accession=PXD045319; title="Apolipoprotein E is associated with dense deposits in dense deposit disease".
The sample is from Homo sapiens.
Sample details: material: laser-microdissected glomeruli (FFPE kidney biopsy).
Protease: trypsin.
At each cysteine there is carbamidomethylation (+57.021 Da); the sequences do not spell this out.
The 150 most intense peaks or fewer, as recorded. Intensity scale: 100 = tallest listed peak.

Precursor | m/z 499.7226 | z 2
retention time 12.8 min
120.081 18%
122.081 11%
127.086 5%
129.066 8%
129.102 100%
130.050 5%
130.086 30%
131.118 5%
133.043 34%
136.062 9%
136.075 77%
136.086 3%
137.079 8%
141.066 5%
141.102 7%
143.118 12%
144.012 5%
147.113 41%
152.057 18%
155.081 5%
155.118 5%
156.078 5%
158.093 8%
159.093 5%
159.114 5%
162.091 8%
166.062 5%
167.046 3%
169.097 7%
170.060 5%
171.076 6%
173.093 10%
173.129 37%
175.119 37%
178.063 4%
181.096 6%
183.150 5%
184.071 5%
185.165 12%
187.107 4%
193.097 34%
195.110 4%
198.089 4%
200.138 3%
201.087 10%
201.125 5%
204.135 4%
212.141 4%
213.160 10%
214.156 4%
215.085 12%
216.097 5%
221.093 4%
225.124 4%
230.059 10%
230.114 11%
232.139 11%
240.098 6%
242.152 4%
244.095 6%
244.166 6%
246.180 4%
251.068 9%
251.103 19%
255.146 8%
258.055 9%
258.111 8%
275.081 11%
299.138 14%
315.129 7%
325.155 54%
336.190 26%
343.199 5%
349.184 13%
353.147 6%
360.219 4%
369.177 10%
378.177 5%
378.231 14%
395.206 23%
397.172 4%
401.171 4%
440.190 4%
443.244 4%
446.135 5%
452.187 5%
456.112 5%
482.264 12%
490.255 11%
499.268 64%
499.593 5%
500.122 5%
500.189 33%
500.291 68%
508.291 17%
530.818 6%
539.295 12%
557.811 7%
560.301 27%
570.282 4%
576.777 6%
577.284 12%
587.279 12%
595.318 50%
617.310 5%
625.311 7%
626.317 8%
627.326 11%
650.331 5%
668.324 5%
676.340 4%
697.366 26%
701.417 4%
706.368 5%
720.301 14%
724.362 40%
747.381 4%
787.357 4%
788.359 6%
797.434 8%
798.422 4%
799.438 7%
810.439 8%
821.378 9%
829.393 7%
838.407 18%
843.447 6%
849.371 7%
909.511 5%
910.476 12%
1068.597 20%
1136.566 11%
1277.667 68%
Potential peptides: {"CNESLYGR": "near certain"}
PTMs: only the fixed ones
Molecular formula: C40H63N13O15S
Mass error: +1.9 ppm
Cleavages seen: 7 of 7
Residues the ladder does not order: none
Fragment matches:
y1+ 175.119
y2+ 232.139
y3+ 395.206
y4+ 508.291
y5+ 595.318
y6+ 724.362
y7+ 838.407
b2+ 275.081
y1-NH3+ 158.093
y3-NH3+ 378.177
y7-NH3+ 821.378
b2-NH3+ 258.055
a1+ 133.043
imm. Y 136.075
imm. Y iso1 137.079